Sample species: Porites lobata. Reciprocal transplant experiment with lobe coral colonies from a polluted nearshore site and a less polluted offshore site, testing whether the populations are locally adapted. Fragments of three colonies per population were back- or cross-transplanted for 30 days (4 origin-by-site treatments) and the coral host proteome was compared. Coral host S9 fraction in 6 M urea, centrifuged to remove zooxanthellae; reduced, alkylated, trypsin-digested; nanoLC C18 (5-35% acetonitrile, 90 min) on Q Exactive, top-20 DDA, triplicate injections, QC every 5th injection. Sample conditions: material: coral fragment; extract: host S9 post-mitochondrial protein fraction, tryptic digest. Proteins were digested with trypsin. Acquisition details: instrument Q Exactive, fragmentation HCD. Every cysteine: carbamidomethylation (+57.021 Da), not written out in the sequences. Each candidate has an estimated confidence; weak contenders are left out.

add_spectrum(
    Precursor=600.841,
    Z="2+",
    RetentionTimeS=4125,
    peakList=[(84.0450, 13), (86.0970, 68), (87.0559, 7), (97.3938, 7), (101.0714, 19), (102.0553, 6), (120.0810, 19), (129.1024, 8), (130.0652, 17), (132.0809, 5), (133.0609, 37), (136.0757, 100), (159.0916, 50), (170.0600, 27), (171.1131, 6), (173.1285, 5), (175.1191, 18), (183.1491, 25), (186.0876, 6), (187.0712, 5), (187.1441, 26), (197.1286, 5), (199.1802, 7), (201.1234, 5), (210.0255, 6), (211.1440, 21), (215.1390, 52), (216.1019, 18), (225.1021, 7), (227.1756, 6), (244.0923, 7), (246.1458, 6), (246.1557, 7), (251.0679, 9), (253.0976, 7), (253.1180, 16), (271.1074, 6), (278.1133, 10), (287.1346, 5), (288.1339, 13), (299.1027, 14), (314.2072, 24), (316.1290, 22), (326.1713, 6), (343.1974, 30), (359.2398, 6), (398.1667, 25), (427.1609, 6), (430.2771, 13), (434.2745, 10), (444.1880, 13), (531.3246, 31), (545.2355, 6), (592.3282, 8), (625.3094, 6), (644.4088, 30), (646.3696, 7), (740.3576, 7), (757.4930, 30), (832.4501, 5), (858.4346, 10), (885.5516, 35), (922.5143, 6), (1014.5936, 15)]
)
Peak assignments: y1 (175.1191); y2 (246.1557); y3 (359.2398); y4 (430.2771); y5 (531.3246); y6 (644.4088); y7 (757.4930); y8 (885.5516); y9 (1014.5936); b2 (316.1290); b3 (444.1880); y8-H2O^2 (434.2745); b3-NH3 (427.1609); a2 (288.1339); p-NH3^2 (592.3282); imm(E-H2O) (84.0450); imm(L/I) (86.0970); imm(Q) (101.0714); imm(E) (102.0553); imm(W) (159.0916)
Potential peptides:
  WEQLLTAIAR, 99%
Modified residues: none | Elemental formula: C55H89N15O15 | Calculated mass: 1199.6663 Da | Intensity explained: 39% | Cleavages seen: 9 of 9 | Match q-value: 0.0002 | Protein: Alpha-actinin (PLOB_00047588, A0ABN8PTB9) | Organism: Porites lobata | Neutral mass: 1199.667 Da | Order taken from the database: none